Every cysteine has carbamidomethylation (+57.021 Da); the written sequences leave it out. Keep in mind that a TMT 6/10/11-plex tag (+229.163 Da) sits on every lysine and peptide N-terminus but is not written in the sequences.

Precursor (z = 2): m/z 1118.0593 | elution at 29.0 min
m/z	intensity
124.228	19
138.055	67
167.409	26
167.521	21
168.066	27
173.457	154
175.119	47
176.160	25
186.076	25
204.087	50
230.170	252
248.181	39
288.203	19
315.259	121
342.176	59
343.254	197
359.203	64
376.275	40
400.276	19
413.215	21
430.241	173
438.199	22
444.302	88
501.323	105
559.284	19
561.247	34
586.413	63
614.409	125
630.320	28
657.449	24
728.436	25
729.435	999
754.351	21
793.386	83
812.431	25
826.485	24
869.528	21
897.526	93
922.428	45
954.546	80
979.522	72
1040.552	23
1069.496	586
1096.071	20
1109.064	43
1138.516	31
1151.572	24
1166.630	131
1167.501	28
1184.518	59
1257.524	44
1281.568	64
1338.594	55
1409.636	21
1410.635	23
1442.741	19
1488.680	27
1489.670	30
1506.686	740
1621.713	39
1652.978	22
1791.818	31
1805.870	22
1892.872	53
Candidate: ITGLDPAGPN[Deamidated]FEYAEAPSR
Assignment confidence: 99%
Also possible: none close
Modifications: deamidation on N10 | Chemical formula: C97[13C]4H152N23[15N]O33 | Intensity explained: 84% | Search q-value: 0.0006 | Species: Homo sapiens | Stretches of unproven order: P17-S18
Peaks accounted for: {"729.435": "b5", "1506.686": "y14", "1069.496": "y9", "230.170": "cleaved tag", "343.254": "b1", "430.241": "y4", "1166.630": "b10", "614.409": "b4", "315.259": "a1", "501.323": "b3", "897.526": "b7", "444.302": "b2", "793.386": "y7", "954.546": "b8", "1281.568": "y11", "359.203": "y3", "586.413": "a4", "342.176": "y3-NH3", "1184.518": "y10", "1338.594": "y12", "1892.872": "y18", "175.119": "y1", "922.428": "y8", "1109.064": "prec-H2O++", "1621.713": "y15", "1791.818": "y17", "1489.670": "y14-NH3", "630.320": "y6", "1167.501": "y10-NH3", "1488.680": "y14-H2O", "826.485": "b6", "1410.635": "y13 13C", "1805.870": "b15", "438.199": "internal PAGPN[Deamidated]", "413.215": "y4-NH3", "1409.636": "y13", "869.528": "a7", "559.284": "y5", "1442.741": "b12"}

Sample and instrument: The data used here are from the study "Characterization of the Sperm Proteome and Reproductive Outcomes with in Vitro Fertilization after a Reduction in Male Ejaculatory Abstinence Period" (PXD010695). The sample material stems from Homo sapiens. Cleaved with trypsin. Measured on Orbitrap Fusion (HCD).